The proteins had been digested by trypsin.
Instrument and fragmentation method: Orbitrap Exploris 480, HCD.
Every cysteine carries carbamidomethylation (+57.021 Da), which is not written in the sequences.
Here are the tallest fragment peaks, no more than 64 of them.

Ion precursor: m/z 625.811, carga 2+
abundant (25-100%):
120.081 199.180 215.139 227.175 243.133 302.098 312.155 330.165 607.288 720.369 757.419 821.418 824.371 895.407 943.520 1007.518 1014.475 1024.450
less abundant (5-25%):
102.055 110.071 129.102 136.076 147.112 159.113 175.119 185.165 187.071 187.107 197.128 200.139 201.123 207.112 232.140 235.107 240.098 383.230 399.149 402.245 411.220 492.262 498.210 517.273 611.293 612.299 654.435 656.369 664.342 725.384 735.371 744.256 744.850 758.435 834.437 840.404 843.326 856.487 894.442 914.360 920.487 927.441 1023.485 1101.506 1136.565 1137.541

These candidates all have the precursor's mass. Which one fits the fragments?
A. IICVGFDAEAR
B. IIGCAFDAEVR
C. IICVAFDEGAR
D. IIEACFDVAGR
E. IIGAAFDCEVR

Option D, IIEACFDVAGR. The matched b and y ions number 4 for A, 4 for B, 4 for C, 10 for D and 4 for E.

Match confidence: near certain
Explained peaks:
- 175.119: y1
- 232.140: y2
- 402.245: y4
- 517.273: y5
- 664.342: y6
- 824.371: y7
- 895.407: y8
- 1024.450: y9
- 1137.541: y10
- 227.175: b2
- 199.180: a2
- 102.055: imm(E)
- 120.081: imm(F)
Probably co-isolated: LESVTLDM(+15.99)LGR (2+, m/z 625.33): b2 243.133, b3 330.165, y4 492.262, y5 607.288, y6 720.369, y7 821.418, y8 920.487, y9 1007.518, y10 1136.565